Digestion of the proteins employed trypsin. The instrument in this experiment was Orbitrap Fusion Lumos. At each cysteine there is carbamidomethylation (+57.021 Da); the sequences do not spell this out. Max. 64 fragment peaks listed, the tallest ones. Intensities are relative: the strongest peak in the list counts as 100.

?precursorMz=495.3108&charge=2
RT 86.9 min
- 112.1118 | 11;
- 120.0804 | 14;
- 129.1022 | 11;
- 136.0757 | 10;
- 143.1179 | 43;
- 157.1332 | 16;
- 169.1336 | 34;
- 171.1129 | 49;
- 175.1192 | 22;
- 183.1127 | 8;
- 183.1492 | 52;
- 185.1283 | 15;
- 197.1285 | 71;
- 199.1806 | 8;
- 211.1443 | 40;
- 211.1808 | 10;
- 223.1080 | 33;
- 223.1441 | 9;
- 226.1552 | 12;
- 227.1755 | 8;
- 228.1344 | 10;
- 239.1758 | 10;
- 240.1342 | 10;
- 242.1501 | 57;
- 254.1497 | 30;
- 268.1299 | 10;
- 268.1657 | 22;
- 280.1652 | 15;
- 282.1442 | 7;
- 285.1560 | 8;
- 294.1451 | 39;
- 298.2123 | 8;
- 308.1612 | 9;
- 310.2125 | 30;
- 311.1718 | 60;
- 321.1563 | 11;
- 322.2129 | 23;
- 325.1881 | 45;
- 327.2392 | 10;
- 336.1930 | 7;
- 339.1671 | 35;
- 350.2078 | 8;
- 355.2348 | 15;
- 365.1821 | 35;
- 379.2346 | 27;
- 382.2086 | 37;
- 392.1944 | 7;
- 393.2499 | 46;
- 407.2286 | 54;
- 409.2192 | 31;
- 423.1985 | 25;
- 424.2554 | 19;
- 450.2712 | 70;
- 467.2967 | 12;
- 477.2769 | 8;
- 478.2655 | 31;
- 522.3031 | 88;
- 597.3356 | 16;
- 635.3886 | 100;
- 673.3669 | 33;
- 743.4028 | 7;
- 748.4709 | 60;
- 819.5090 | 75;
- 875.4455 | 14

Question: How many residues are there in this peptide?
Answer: Residue count: 9.

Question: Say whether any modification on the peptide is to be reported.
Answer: No modification to report.

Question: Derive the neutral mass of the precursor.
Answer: From (m/z − 1.00728) × 2 we get 988.607 Da.

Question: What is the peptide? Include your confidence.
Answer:
1) GLALILAYR: 99%

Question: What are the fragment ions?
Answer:
mz,ion
175.1192,y1
409.2192,y3
522.3031,y4
635.3886,y5
748.4709,y6
819.5090,y7
171.1129,b2
242.1501,b3
355.2348,b4
321.1563,y2-17
392.1944,y3-17
143.1179,a2
327.2392,a4
298.2123,LAL internal
136.0757,Imm-Y

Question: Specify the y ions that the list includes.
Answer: y1, y3, y4, y5, y6 and y7.